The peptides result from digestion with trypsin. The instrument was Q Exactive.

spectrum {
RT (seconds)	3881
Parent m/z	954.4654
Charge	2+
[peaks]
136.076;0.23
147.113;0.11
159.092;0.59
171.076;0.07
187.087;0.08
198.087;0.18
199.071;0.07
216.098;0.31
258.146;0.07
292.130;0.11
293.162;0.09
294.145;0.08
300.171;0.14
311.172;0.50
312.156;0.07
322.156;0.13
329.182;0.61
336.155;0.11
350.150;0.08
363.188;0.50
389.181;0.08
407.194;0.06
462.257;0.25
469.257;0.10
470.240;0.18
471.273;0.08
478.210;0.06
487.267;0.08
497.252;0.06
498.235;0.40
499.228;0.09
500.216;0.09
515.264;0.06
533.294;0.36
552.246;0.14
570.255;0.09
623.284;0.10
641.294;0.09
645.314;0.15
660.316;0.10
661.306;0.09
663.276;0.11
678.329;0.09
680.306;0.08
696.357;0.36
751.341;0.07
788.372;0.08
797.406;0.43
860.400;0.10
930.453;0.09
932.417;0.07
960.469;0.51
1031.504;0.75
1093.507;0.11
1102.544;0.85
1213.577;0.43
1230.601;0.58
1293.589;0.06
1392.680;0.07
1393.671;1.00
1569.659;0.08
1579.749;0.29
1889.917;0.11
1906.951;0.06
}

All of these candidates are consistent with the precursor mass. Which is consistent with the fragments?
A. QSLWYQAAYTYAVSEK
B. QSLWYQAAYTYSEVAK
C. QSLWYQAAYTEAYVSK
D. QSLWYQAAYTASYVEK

Best fit: A
Matched fragment ions of the b and y series: 16 for A, 14 for B, 13 for C and 13 for D.

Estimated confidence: 0.99
Interpreted peaks: 136.076 is immonium Y, 147.113 is y1, 159.092 is immonium W, 198.087 is b2-H2O, 199.071 is b2-NH3, 216.098 is b2, 258.146 is y2-H2O, 292.130 is internal-YQ, 300.171 is internal-LW, 311.172 is b3-H2O, 312.156 is b3-NH3, 322.156 is internal-WY-CO, 329.182 is b3, 336.155 is internal-AYT, 350.150 is internal-WY, 363.188 is y3, 407.194 is internal-AAYT, 462.257 is y4, 478.210 is internal-WYQ, 487.267 is a4, 497.252 is b4-H2O, 498.235 is b4-NH3, 515.264 is b4, 533.294 is y5, 660.316 is b5-H2O, 661.306 is b5-NH3, 678.329 is b5, 696.357 is y6, 788.372 is b6-H2O, 797.406 is y7, 860.400 is b7-NH3, 930.453 is b8-H2O, 960.469 is y8, 1031.504 is y9, 1093.507 is b9-H2O, 1102.544 is y10, 1213.577 is y11-NH3, 1230.601 is y11, 1393.671 is y12, 1579.749 is y13